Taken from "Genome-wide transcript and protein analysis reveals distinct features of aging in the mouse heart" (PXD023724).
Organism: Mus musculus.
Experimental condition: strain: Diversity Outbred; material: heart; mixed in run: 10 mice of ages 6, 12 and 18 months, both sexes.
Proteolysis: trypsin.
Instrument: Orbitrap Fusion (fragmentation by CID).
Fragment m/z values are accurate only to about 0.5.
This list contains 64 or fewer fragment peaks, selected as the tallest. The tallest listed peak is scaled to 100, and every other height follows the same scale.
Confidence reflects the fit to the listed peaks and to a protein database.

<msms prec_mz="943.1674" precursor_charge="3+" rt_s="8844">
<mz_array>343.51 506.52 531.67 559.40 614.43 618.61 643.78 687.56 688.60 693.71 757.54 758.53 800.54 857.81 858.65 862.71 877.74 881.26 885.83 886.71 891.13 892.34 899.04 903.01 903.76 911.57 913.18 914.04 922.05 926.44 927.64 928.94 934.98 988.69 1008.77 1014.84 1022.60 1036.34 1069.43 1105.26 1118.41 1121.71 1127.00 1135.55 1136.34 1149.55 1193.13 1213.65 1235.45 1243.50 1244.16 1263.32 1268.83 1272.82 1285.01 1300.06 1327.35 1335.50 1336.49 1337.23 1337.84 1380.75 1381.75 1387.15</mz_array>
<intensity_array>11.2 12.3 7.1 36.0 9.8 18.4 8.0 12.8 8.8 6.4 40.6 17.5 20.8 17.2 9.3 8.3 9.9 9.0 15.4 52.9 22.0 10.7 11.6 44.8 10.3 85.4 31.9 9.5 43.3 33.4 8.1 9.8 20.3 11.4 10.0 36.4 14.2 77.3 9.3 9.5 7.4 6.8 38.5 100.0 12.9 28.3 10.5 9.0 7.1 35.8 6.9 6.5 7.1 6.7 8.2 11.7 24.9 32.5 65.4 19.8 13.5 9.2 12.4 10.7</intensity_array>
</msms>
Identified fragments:
757.54: y6
1285.01: y9
693.71: y10++
1014.84: y15++
1243.50: y19++
559.40: b3
687.56: b4
800.54: b5
988.69: b7
1036.34: b14++
1149.55: b16++
1327.35: b19++
614.43: y8++ or y13+++
1135.55: b8 or y17++
758.53: y6 isotope
Possible sequences:
#1 [TMT6plex]-ITDQIGMFC[Carbamidomethyl]FTGLK[TMT6plex]PEQVER (almost certain, 99%)
Modified residues: a TMT 6/10/11-plex tag on the N-terminus, carbamidomethylation on C9 and a TMT 6/10/11-plex tag on K14 | Elemental formula: C120[13C]8H205N29[15N]2O36S2 | Precursor error: -0.4 ppm | Matched intensity: 35% | Protein: Aspartate aminotransferase, mitochondrial (Got2, P05202) | Position in protein: 374-393 | Neutral mass: 2826.480 Da | Cleavage: one end was not made by the enzyme